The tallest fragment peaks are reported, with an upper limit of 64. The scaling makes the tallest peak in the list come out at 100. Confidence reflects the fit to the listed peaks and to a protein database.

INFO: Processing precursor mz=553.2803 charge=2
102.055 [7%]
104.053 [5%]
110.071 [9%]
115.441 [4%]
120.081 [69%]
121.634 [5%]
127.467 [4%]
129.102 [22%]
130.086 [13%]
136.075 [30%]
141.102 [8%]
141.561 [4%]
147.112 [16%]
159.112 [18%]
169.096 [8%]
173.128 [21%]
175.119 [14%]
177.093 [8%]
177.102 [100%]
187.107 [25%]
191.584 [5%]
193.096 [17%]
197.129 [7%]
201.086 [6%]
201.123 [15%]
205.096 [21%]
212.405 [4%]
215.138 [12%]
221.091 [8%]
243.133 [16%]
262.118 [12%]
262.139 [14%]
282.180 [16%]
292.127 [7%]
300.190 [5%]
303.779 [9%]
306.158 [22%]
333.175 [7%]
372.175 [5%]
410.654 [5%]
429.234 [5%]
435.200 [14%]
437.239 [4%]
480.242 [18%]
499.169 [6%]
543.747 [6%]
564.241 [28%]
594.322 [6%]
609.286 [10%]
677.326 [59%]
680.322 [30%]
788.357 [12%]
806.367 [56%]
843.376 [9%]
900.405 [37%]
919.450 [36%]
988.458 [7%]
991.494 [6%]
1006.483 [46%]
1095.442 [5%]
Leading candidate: VSLEIEEMR
Confidence in the match: confident, 99%
Chemical formula: C46H80N12O17S
Precursor error: -2.2 ppm
Share of listed intensity explained: 38%
Bond coverage: 8 of 8
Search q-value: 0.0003
Measured neutral mass: 1104.546 Da
Residues whose order the peaks leave open: none
Peak labels:
102.055 [7%] imm(E)
104.053 [5%] imm(M)
110.071 [9%] ?
115.441 [4%] ?
120.081 [69%] ?
121.634 [5%] ?
127.467 [4%] ?
129.102 [22%] ?
130.086 [13%] ?
136.075 [30%] ?
141.102 [8%] ?
141.561 [4%] ?
147.112 [16%] ?
159.112 [18%] a2
169.096 [8%] b2-H2O
173.128 [21%] ?
175.119 [14%] y1
177.093 [8%] ?
177.102 [100%] ?
187.107 [25%] b2
191.584 [5%] ?
193.096 [17%] ?
197.129 [7%] ?
201.086 [6%] ?
201.123 [15%] ?
205.096 [21%] ?
212.405 [4%] ?
215.138 [12%] ?
221.091 [8%] ?
243.133 [16%] ?
262.118 [12%] ?
262.139 [14%] ?
282.180 [16%] b3-H2O
292.127 [7%] ?
300.190 [5%] b3
303.779 [9%] ?
306.158 [22%] y2
333.175 [7%] ?
372.175 [5%] internal EIE
410.654 [5%] ?
429.234 [5%] b4
435.200 [14%] y3
437.239 [4%] ?
480.242 [18%] ?
499.169 [6%] ?
543.747 [6%] ?
564.241 [28%] y4
594.322 [6%] ?
609.286 [10%] ?
677.326 [59%] y5
680.322 [30%] ?
788.357 [12%] y6-H2O
806.367 [56%] y6
843.376 [9%] ?
900.405 [37%] ?
919.450 [36%] y7
988.458 [7%] ?
991.494 [6%] ?
1006.483 [46%] y8
1095.442 [5%] ?

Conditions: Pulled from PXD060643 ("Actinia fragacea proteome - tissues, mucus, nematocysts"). Organism(s): Actinia fragacea. The sample: extract: SDT buffer protein extract, trypsin digest. For digestion, trypsin was used. Instrument: Q Exactive HF; fragmentation: HCD.